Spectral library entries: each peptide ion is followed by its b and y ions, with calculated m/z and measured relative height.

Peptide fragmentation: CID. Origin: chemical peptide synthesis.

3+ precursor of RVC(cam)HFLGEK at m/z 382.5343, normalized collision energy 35
(147.113 185) = y1, (208.607 22) = b3++, (256.177 54) = b2, (276.155 33) = y2, (277.137 587) = b4++, (297.168 163) = y5++
(333.177 402) = y3, (350.671 891) = b5++, (365.698 98) = y6++, (407.213 370) = b6++, (416.207 250) = b3, (435.724 326) = b7++
(445.713 22) = y7++, (446.261 804) = y4, (495.247 22) = y8++, (500.245 1000) = b8++, (553.266 935) = b4, (593.329 565) = y5
(700.335 130) = b5, (730.388 22) = y6, (813.419 22) = b6

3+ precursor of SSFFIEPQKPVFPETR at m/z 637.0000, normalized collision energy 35
(251.635 30) = y4++, (276.167 40) = y2, (322.140 60) = b3, (325.169 40) = y5++, (423.229 190) = y7++, (469.208 110) = b4
(487.277 50) = y8++, (502.262 160) = y4, (532.774 40) = b9++, (551.306 20) = y9++, (581.301 20) = b10++, (582.292 170) = b5
(599.833 350) = y10++, (649.330 130) = y5, (664.354 650) = y11++, (704.369 60) = b12++, (711.335 130) = b6, (720.896 950) = y12++
(748.399 20) = y6, (794.430 1000) = y13++, (808.388 10) = b7, (817.417 20) = b14++, (845.452 200) = y7, (867.964 610) = y14++
(911.480 20) = y15++, (936.446 30) = b8, (1064.541 50) = b9

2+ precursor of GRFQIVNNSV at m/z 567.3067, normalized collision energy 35
(205.118 50) = y2, (214.130 20) = b2, (301.674 20) = b5++, (319.161 40) = y3, (408.230 10) = b7++, (433.204 240) = y4
(465.251 60) = b8++, (489.257 110) = b4, (508.767 1000) = b9++, (532.273 210) = y5, (602.341 360) = b5, (645.357 60) = y6
(701.409 580) = b6, (815.452 140) = b7, (920.484 30) = y8, (929.495 120) = b8, (1016.527 20) = b9

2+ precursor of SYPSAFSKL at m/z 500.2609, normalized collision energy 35
(251.103 240) = b2, (348.155 10) = b3, (375.213 1000) = y7++, (434.714 110) = b8++, (435.187 30) = b4, (456.745 10) = y8++
(494.297 20) = y4, (652.366 20) = y6, (653.293 30) = b6, (740.325 20) = b7, (749.419 730) = y7, (868.420 70) = b8